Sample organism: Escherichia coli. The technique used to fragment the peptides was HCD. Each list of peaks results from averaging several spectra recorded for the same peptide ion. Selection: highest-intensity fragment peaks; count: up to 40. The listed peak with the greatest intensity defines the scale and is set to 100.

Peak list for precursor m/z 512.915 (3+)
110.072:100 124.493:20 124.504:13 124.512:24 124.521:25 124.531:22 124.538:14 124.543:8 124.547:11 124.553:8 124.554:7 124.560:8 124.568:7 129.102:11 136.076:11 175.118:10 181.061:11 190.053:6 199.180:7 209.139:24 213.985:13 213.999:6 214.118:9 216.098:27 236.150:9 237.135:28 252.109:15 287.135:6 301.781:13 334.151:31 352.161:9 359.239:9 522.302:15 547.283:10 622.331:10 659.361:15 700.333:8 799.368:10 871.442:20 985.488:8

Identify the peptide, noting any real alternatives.
SQAQHNPDHYLAR - 0.99

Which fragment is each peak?
Imm-H (110.072), Imm-Y (136.076), y1 (175.118), b2 (216.098), b3 (287.135), y3 (359.239), y4 (522.302), y5 (659.361), y7 (871.442), y8 (985.488)

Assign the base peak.
m/z 110.072 is assigned as Imm-H, that is, the immonium ion of histidine.